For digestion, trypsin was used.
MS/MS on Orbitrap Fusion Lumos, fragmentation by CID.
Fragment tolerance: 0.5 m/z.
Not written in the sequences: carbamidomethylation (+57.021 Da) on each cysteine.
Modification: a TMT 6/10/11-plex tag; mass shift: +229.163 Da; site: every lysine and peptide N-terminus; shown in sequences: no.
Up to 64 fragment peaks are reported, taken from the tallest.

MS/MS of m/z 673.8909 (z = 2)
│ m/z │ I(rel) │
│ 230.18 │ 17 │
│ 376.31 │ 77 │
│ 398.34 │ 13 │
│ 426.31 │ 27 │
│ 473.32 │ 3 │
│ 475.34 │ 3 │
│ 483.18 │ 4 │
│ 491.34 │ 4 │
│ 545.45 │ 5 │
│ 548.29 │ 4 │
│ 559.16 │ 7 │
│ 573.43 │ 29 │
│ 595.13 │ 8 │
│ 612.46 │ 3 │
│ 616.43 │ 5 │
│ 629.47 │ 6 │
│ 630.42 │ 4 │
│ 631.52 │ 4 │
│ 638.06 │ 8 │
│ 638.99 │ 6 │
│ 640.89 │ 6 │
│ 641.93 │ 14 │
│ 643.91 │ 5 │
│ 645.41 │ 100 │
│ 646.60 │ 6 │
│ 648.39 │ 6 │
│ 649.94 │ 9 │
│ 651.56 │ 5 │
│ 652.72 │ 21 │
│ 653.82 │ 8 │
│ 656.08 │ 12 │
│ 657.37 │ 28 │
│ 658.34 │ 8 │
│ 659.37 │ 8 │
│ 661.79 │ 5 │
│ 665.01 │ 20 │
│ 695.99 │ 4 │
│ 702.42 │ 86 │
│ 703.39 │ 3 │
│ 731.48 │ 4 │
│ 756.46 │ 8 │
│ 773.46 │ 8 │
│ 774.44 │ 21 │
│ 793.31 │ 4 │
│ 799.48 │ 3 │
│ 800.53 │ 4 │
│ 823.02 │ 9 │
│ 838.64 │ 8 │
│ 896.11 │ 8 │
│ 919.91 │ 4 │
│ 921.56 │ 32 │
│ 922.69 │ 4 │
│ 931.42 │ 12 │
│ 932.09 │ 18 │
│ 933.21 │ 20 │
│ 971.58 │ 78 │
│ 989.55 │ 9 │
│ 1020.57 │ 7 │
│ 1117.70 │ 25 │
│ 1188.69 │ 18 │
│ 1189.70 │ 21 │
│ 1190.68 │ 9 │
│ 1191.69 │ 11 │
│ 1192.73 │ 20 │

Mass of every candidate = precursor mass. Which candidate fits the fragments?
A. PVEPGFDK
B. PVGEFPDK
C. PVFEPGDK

The answer is C. b and y ions matched in the spectrum: 8 for A, 8 for B and 12 for C.

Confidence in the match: 0.99
Annotated peaks:
mz,ion
376.31,y1
398.34,a2
426.31,b2
473.32,y2-H2O
491.34,y2
545.45,a3
548.29,y3
573.43,b3
645.41,y4
646.60,y4 M+1
665.01,parent-H2O++
702.42,b4
703.39,b4 M+1
756.46,y5-H2O
774.44,y5
799.48,b5
921.56,y6
922.69,y6 M+1
971.58,b7
1020.57,y7